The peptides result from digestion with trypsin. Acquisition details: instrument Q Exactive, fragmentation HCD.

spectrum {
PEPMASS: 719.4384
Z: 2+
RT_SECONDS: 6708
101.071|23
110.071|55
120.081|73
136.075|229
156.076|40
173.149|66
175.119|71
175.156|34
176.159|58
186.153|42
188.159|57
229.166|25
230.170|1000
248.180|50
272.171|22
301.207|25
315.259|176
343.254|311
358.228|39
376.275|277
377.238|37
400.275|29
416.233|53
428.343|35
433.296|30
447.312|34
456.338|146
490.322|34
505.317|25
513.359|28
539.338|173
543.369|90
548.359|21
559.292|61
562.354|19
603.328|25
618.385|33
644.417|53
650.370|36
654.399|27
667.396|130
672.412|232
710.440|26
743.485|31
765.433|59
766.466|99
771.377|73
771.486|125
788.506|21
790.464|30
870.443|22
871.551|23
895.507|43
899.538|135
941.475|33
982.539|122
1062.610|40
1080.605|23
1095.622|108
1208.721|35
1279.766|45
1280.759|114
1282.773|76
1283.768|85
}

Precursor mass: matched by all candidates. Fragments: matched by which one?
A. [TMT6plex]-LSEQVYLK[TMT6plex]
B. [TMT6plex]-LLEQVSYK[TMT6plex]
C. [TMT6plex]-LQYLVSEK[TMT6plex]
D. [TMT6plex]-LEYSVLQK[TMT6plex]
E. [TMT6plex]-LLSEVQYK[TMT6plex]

Which one? E, [TMT6plex]-LLSEVQYK[TMT6plex]. Ion matches (b and y): 4 for A, 8 for B, 5 for C, 4 for D and 14 for E.

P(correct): 99%
Labelled peaks:
101.071	imm. Q
136.075	imm. Y
230.170	cleaved tag
315.259	a_1
343.254	b_1
376.275	y_1
428.343	a_2
456.338	b_2
539.338	y_2
543.369	b_3
644.417	a_4
650.370	y_3-17
654.399	b_4-18
667.396	y_3
672.412	b_4
743.485	a_5
766.466	y_4
771.486	b_5
895.507	y_5
899.538	b_6
982.539	y_6
1062.610	b_7
1095.622	y_7
Further peaks fit a co-eluting peptide: [TMT6plex]-DVDPDVAYSSIPYEK[TMT6plex] [z=3] - y_2 505.317, b_3 559.292, y_4 765.433, b_6 870.443, b_7 941.475